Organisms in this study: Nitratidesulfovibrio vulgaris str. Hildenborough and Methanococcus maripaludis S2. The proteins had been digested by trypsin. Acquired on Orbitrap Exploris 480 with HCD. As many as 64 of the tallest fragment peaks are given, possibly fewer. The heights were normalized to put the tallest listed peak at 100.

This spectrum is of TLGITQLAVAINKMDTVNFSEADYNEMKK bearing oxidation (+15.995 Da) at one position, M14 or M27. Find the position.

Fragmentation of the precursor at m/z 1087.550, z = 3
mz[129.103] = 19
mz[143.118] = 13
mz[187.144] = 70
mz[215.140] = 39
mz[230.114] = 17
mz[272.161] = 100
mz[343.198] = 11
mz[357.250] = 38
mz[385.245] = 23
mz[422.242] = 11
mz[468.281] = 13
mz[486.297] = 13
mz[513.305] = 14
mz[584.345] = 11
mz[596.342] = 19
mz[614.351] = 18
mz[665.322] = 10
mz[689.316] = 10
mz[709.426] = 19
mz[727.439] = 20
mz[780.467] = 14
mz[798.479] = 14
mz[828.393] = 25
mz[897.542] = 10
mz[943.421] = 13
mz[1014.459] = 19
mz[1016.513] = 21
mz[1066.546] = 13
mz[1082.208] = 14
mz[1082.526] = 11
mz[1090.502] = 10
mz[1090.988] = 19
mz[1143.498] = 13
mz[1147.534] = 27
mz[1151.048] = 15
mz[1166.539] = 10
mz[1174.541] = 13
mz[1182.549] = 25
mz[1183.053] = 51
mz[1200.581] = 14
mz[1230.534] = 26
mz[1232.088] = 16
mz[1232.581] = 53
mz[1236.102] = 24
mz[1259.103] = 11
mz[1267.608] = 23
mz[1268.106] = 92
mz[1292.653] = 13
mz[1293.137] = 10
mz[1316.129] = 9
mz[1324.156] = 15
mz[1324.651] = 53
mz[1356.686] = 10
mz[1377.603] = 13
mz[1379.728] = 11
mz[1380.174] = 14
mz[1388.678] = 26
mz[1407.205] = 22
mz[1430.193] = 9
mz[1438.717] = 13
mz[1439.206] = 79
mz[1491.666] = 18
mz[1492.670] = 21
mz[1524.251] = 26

So it is M27: TLGITQLAVAINKMDTVNFSEADYNEM[Oxidation]KK. Agreement with y6 at 828.393, y8 at 1014.459 and y10 at 1230.534 is found for M27 but not for M14.

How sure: high
Annotated peaks:
422.242  y3
665.322  y5
828.393  y6
943.421  y7
1014.459  y8
1143.498  y9
1230.534  y10
1377.603  y11
689.316  y11^2
1491.666  y12
1090.502  y18^2
1182.549  y20^2
1232.088  y21^2
1267.608  y22^2
1324.156  y23^2
1438.717  y25^2
215.140  b2
272.161  b3
385.245  b4
486.297  b5
614.351  b6
727.439  b7
798.479  b8
897.542  b9
129.103  y1-H2O
1166.539  y10-CH4SO
1259.103  y22-NH3^2
1430.193  y25-NH3^2
468.281  b5-H2O
596.342  b6-H2O
709.426  b7-H2O
780.467  b8-H2O
187.144  a2
357.250  a4
230.114  internal-TQ
343.198  internal-ITQ
1183.053  y20^2 isotope
1492.670  y12 isotope